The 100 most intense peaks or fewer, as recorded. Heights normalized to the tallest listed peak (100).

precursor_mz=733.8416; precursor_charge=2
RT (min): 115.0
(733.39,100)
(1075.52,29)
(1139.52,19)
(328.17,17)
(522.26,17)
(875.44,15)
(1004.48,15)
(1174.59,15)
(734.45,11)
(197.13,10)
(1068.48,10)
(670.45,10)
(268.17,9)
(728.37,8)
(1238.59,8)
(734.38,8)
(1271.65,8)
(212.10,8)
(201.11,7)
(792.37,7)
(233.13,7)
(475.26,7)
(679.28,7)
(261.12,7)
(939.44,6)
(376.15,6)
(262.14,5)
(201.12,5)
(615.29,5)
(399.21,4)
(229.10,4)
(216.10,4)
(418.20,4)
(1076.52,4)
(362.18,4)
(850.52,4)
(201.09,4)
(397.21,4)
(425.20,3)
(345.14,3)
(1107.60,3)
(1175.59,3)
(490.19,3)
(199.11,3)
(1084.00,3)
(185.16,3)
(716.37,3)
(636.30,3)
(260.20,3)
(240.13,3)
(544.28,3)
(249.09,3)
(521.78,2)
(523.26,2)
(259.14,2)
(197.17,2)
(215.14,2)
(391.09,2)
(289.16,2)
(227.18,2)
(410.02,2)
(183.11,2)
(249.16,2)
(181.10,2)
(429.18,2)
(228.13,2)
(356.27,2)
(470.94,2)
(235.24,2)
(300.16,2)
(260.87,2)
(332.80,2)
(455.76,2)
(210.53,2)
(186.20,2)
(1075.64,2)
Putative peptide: MPVAEFLNM(ox)ENR
Confidence: 99%
Modified residues: oxidation on M9
Elemental formula: C62H99N17O20S2
Mass error: -0.5 ppm
Matched intensity: 42%
Bonds covered: 8 of 11
From protein: Pyruvate flavodoxin/ferrodoxin oxidoreductase (nifJ, Q8KC02)
Protein's organism: Chlorobaculum tepidum
Peaks accounted for: a2 201.11, b2 229.10, internal-PVA 268.17, y2 289.16, internal-VAE 300.16, b3 328.17, internal-PVAE 397.21, b4 399.21, y3 418.20, internal-PVAEF 544.28, y5-CH4SO 615.29, y5 679.28, y6-CH4SO 728.37, y6 792.37, y7-CH4SO 875.44, y7 939.44, y8-CH4SO 1004.48, y8 1068.48, y9-CH4SO 1075.52, y9-CH4SO+i 1076.52, y9 1139.52, y10-CH4SO 1174.59, y10-CH4SO+i 1175.59, y10 1238.59, y11-CH4SO 1271.65

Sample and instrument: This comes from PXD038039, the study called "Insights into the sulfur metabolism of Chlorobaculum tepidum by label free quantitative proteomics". This sample is of Chlorobaculum tepidum TLS origin. Recorded for this sample: material: whole cell lysate; time: 20 hours post incubation. Digestion protease: trypsin. Ion dissociation was performed by HCD.